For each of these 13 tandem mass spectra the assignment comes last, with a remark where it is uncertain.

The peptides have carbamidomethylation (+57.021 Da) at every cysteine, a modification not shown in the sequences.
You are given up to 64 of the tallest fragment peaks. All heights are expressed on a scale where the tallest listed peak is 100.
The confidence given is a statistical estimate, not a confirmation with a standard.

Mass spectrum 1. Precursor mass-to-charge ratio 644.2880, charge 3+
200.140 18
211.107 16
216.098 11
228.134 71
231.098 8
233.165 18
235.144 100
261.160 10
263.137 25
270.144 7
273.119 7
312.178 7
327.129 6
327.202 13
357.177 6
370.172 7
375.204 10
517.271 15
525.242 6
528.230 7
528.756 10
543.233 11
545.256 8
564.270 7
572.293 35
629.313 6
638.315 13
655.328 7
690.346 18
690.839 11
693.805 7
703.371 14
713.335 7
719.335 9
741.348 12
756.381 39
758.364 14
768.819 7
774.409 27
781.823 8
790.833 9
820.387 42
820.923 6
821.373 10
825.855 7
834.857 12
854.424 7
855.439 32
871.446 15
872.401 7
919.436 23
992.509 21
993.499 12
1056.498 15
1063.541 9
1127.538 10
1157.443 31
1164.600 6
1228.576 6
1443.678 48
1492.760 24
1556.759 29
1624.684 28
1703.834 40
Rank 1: YVTYATFTGDASVLNDR with a calcium ion in place of two protons (+37.947 Da); the site is not settled
Chance of being right: 40%
Marked peaks:
235.14  a2
1157.44  b10
1624.68  b15-NH3
774.41  y7
263.14  b2
517.27  y4
703.37  y6
327.20  internal-VLN
834.86  y15 2+
543.23  y10 2+
273.12  y2-NH3
693.81  y13-H2O 2+
825.86  y15-H2O 2+

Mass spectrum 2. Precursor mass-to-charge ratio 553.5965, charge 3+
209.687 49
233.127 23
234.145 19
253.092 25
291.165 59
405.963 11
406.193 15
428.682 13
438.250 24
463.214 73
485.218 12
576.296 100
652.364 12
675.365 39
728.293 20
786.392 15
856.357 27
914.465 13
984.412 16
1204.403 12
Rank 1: PYDHSQQQVLGDGSK
Chance of being right: 99%
Cleavages seen: 8 of 14
Marked peaks:
576.30  y6
463.21  y5
291.17  y3
675.37  y7
856.36  b7
253.09  internal-DH
233.13  a2
728.29  b6
234.15  y2
984.41  b8
406.19  y4
786.39  y8-NH3
428.68  b7 2+
914.47  y9-NH3

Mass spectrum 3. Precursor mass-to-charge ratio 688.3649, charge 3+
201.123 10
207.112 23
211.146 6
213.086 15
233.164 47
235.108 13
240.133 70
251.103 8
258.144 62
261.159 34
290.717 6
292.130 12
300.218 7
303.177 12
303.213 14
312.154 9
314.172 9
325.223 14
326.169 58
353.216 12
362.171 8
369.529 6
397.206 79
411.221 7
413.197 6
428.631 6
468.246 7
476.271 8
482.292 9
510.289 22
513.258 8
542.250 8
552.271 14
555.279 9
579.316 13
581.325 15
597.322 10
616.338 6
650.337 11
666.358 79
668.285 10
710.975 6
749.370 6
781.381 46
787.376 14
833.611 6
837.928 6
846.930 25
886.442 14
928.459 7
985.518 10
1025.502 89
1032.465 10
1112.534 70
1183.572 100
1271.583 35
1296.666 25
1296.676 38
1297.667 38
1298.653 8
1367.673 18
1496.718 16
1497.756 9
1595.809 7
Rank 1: AVSLPVEAIASPFN[Deamidated]SFEKR
Chance of being right: 99%
Cleavages seen: 14 of 18
Marked peaks:
1183.57  y10
1025.50  y8
666.36  y5
397.21  internal-PVEA
1112.53  y9
240.13  b3-H2O
258.14  b3
326.17  internal-PVE
781.38  y6
1297.67  y11 isotope
846.93  y15 2+
1296.67  y11
207.11  internal-SF-CO
510.29  internal-PVEAI
1367.67  y12
1496.72  y13
581.33  internal-PVEAIA
303.21  y2
579.32  y4
235.11  internal-SF
353.22  b4-H2O
201.12  internal-SL
314.17  internal-EAI
513.26  y8 2+
928.46  y7
1595.81  y14
211.15  internal-LP
837.93  y15-H2O 2+

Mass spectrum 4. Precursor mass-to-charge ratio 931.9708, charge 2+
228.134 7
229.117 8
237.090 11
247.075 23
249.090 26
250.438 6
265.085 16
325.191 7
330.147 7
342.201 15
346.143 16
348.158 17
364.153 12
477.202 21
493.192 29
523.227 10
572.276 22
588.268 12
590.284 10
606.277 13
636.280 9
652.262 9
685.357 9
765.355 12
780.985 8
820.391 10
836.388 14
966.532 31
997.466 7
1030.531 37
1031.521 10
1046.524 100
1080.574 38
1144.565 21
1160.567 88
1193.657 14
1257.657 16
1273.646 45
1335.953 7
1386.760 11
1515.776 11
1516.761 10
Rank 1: M[Oxidation]TVELINPIAIEQGM[Dioxidation]R
Chance of being right: 85%
Cleavages seen: 10 of 15
Marked peaks:
1046.52  y9
1160.57  y10
1273.65  y11
1080.57  b10-H2O
249.09  b2
572.28  b5-H2O
477.20  b4
348.16  b3
342.20  internal-VEL
836.39  y7
1193.66  b11-H2O
765.36  y6
1515.78  y13
523.23  y4
590.28  b5
652.26  y5
685.36  b6-H2O
229.12  internal-VE
330.15  b3-H2O
228.13  internal-IN

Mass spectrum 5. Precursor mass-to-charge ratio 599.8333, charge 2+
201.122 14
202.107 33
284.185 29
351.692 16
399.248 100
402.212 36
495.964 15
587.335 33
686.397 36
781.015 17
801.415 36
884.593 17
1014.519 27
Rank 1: ALGGVDVPW[Oxidation]IR
Chance of being right: 35%
Also possible: ALGGVDVP[Oxidation]WIR - 5%
The peaks do not settle the modification site.
Marked peaks for the first candidate:
686.40  y5
801.42  y6
587.34  y4
1014.52  y9

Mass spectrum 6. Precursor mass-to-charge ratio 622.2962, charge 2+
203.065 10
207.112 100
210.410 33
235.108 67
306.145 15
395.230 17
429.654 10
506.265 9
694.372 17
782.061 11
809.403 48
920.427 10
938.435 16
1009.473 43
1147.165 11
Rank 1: YAAEN[Deamidated]GLEFTK
Chance of being right: 99%
Cleavages seen: 5 of 10
Marked peaks:
207.11  a2
235.11  b2
809.40  y7
1009.47  y9
694.37  y6
395.23  y3
938.44  y8
306.15  b3
920.43  y8-H2O
506.27  y4-H2O

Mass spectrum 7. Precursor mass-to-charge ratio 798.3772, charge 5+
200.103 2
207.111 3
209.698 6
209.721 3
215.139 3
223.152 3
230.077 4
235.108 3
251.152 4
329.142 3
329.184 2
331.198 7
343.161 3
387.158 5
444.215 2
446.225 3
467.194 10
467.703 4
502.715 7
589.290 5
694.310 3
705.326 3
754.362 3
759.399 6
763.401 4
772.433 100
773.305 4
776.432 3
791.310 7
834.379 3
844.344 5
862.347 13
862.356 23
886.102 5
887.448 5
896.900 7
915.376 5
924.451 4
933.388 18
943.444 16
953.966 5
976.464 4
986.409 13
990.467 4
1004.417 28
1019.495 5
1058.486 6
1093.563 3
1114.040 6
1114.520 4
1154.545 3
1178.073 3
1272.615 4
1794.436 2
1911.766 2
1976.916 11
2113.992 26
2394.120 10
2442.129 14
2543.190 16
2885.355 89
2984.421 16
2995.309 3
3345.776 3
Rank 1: SN[Deamidated]GTSAGSQAAAVGGDLTSQIHALASQGCSFTAEHANTRR
Chance of being right: 80%
Marked peaks:
2885.36  y27
1004.42  b12
2113.99  y19
862.36  b10
933.39  b11
2543.19  y23
2984.42  y28
943.44  y26 3+
2442.13  y22
986.41  b12-H2O
1976.92  y18
791.31  b9
896.90  y16 2+
1114.04  y20 2+
915.38  b11-H2O
844.34  b10-H2O
886.10  y24 3+
1272.62  y11-NH3
773.31  b9-H2O
924.45  y25 3+
230.08  internal-GGD
343.16  internal-GGDL
329.14  internal-VGGD
705.33  y19 3+
207.11  internal-SF-CO
215.14  internal-LT
1178.07  y21 2+
235.11  internal-SF
200.10  internal-QA

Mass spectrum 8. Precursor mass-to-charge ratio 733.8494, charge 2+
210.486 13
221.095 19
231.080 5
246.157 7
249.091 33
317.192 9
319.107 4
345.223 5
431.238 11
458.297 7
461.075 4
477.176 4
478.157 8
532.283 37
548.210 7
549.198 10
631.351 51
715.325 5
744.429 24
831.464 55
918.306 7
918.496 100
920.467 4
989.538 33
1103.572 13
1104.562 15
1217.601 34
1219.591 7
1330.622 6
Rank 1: M[Oxidation]TNN[Deamidated]ASSIVTNAAR
Chance of being right: 65%
Also possible: M[Oxidation]TN[Deamidated]NASSIVTNAAR - 35%
The peaks do not settle the modification site.
Marked peaks for the first candidate:
918.50  y9
831.46  y8
631.35  y6
532.28  y5
989.54  y10
249.09  b2
744.43  y7
221.10  a2
1104.56  y11
431.24  y4
549.20  b5
317.19  y3
478.16  b4
246.16  y2
231.08  b2-H2O

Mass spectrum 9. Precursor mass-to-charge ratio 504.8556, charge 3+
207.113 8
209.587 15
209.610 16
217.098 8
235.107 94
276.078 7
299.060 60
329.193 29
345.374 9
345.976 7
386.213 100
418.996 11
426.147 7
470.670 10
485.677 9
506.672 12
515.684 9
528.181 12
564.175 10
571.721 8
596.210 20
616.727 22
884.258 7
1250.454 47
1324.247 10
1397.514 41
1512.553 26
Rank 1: DFGYSFPCDGPGR with a calcium ion in place of two protons (+37.947 Da); the site is not settled
Chance of being right: 40%
Marked peaks:
386.21  y4
235.11  a2
1250.45  y11
1397.51  y12
329.19  y3
1512.55  prec
616.73  y11-H2O 2+
515.68  y9 2+

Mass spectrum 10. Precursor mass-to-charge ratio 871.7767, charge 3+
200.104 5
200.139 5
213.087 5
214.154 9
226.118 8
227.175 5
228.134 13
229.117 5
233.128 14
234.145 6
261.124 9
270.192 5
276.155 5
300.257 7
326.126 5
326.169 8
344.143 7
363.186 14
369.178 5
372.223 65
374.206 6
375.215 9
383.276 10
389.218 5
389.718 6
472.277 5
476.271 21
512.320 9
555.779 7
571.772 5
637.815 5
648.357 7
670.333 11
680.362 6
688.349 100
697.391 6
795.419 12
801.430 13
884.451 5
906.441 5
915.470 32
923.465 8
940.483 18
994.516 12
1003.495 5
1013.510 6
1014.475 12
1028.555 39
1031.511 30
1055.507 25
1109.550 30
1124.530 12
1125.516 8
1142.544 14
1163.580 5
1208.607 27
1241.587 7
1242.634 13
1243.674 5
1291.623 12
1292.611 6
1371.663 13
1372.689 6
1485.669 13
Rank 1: QIFERDIEPYIVDAQFTALESK via the M+1 peak
Chance of being right: 99%
Cleavages seen: 13 of 21
Marked peaks:
1031.51  b8
1109.55  y10
1208.61  y11
476.27  y4
363.19  y3
1242.63  y21 2+
795.42  y7
1291.62  b10
1014.48  b8-NH3
994.52  y9
214.15  a2
923.47  y8
555.78  b9-H2O 2+
648.36  y6
1013.51  b8-H2O
374.21  internal-PYI
234.15  y2
884.45  b7-H2O
389.22  b3
906.44  y8-NH3
637.82  b10-NH3 2+

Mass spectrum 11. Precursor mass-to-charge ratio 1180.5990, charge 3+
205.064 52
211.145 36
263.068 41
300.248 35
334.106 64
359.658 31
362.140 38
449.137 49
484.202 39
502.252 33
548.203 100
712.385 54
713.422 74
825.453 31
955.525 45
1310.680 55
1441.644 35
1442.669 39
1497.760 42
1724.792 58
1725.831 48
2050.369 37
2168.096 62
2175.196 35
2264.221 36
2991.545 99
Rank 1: VDM[Oxidation]GEPILTATDIPTTLKDSN[Deamidated]GQAVNQPLEVAGK
Chance of being right: 55%
Marked peaks:
548.20  b5
713.42  y7
334.11  internal-M[Oxidation]GE
2168.10  y21
449.14  internal-DM[Oxidation]GE
955.53  y9
484.20  b5-CH4SO
362.14  b3

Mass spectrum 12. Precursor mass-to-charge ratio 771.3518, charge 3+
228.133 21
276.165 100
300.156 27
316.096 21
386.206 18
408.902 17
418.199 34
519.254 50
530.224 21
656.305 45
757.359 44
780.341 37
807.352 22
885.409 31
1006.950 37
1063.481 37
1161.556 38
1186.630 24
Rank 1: DALGNDIIVSDYLQTHTAGDR with a calcium ion in place of two protons (+37.947 Da) (unlocalised)
Chance of being right: 40%
Marked peaks:
519.25  y5
656.31  y6
757.36  y7
1161.56  y10
1063.48  y19 2+
1006.95  y18 2+
418.20  y4
885.41  y8
300.16  b3
807.35  y14 2+

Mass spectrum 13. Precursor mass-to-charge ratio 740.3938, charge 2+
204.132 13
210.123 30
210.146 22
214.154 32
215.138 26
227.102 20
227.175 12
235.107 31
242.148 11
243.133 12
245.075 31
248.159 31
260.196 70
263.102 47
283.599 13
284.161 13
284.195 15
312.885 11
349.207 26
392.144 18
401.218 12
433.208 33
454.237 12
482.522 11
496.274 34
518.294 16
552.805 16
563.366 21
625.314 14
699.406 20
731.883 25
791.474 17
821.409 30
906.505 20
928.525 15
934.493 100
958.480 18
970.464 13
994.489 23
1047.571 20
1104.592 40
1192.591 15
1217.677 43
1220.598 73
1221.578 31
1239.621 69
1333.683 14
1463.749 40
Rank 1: FDLGILAQNPEIK and a sodium ion in place of a proton (+21.982 Da), position not fixed by the fragments
Chance of being right: 90%
Marked peaks:
934.49  y8
1220.60  b11
260.20  y2
263.10  b2
1217.68  y11
1104.59  y10
433.21  b4
235.11  a2
821.41  y7
731.88  prec-NH3 2+
1047.57  y9
552.81  y10 2+
1192.59  a11
284.20  internal-LGI
1333.68  b12
227.18  internal-IL

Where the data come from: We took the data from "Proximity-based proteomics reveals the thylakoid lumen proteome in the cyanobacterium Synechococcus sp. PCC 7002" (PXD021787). The study's record names Synechococcus sp. and Picosynechococcus sp. PCC 7002. Cleavage enzyme: trypsin. Which instrument? Q Exactive HF-X. Peaks come from MaxQuant's processed lists, in which most multiply charged fragments are given as 1+.